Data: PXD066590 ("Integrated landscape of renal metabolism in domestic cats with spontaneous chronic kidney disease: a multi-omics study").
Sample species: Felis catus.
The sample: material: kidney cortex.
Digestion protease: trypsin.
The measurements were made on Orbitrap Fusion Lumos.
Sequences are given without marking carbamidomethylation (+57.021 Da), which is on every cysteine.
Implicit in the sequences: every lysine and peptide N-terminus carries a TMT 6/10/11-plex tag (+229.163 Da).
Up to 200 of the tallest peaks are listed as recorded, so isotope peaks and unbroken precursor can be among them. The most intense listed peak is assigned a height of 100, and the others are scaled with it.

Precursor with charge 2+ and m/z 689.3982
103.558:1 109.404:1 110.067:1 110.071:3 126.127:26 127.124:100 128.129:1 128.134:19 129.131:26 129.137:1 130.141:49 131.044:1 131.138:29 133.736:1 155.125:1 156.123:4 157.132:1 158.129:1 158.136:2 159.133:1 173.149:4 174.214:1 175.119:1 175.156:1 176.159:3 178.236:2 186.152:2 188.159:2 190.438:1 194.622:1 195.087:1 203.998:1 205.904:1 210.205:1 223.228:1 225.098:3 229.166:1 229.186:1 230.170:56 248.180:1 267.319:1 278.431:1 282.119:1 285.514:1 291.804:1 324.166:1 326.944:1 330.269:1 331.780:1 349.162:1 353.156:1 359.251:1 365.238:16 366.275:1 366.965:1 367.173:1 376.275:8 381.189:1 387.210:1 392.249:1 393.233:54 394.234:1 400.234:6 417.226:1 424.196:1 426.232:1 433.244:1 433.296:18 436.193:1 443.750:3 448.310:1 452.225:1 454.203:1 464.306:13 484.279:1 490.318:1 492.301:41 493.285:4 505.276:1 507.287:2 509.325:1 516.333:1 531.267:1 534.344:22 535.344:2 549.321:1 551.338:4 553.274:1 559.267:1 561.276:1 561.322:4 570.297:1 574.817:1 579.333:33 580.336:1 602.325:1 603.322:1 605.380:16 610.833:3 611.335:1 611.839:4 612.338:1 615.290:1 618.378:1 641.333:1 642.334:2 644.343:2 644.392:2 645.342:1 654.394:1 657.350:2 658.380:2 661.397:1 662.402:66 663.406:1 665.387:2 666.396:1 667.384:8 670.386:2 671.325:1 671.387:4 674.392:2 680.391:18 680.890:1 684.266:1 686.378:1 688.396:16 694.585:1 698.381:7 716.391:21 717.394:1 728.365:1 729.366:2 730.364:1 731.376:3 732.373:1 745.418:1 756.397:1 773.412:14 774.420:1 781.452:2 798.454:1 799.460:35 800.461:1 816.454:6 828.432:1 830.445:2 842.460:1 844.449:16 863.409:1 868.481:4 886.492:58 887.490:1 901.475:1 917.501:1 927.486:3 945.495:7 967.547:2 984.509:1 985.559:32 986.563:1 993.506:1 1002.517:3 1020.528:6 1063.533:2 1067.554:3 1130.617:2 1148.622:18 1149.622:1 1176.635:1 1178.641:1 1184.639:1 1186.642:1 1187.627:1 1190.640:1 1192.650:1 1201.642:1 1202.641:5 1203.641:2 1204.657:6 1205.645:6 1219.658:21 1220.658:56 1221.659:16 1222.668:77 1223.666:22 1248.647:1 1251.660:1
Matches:
1. YVSHGATGK, probability 0.99
Formula: C56[13C]8H102N14[15N]2O17
Theoretical neutral mass: 1376.7818 Da
Mass error: +0.0 ppm
Explained intensity: 70%
Peak assignments: 376.28 -> y1, 433.30 -> y2, 534.34 -> y3, 605.38 -> y4, 662.40 -> y5, 799.46 -> y6, 400.23 -> y6(2+), 886.49 -> y7, 443.75 -> y7(2+), 985.56 -> y8, 493.29 -> y8(2+), 393.23 -> b1, 492.30 -> b2, 579.33 -> b3, 716.39 -> b4, 773.41 -> b5, 387.21 -> b5(2+), 844.45 -> b6, 945.50 -> b7, 1002.52 -> b8, 359.25 -> y1-NH3, 516.33 -> y3-H2O, 644.39 -> y5-H2O, 781.45 -> y6-H2O, 868.48 -> y7-H2O, 967.55 -> y8-H2O, 484.28 -> y8-H2O(2+), 561.32 -> b3-H2O, 698.38 -> b4-H2O, 927.49 -> b7-H2O, 984.51 -> b8-H2O, 365.24 -> a1, 464.31 -> a2, 551.34 -> a3, 688.40 -> a4, 745.42 -> a5, 816.45 -> a6, 917.50 -> a7, 680.39 -> parent-H2O(2+), 195.09 -> internal HG, 225.10 -> internal SH, 282.12 -> internal SHG, 324.17 -> internal VSH, 353.16 -> internal SHGA, 367.17 -> internal HGAT, 381.19 -> internal VSHG, 110.07 -> imm. H, 230.17 -> intact tag, 126.13 -> tag reporter, 127.12 -> tag reporter, 128.13 -> tag reporter, 128.13 -> tag reporter, 129.13 -> tag reporter, 129.14 -> tag reporter, 130.14 -> tag reporter, 131.14 -> tag reporter, 394.23 -> b1 isotope, 535.34 -> y3 isotope, 580.34 -> b3 isotope, 663.41 -> y5 isotope, 680.89 -> parent-H2O(2+) isotope, 717.39 -> b4 isotope, 774.42 -> b5 isotope, 800.46 -> y6 isotope, 887.49 -> y7 isotope, 986.56 -> y8 isotope